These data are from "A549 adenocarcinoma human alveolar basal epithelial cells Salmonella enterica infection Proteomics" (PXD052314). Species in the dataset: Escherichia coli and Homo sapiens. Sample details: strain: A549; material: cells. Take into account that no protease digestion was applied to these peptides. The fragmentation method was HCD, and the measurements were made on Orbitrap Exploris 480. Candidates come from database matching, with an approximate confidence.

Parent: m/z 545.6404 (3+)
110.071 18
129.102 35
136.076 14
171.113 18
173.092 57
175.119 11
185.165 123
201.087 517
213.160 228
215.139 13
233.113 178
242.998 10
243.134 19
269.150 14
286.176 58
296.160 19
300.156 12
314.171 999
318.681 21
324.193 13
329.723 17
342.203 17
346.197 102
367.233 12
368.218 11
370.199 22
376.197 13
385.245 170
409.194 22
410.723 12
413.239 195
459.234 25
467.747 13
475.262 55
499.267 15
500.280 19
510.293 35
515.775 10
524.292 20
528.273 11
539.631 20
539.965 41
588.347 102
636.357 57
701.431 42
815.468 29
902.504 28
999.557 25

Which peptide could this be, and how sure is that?
HRDVKPSNILVNSR, probability 99%

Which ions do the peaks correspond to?
imm(H) 110.07; y1 175.12; b5++ 318.68; y3 376.20; b3 409.19; b7++ 410.72; b8-NH3++ 459.23; b8++ 467.75; y4 475.26; y9++ 500.28; b9-NH3++ 515.78; b9++ 524.29; p-H2O+++ 539.63; p-NH3+++ 539.97; y5 588.35; b5 636.36; y6 701.43; y7 815.47; y8 902.50; y9 999.56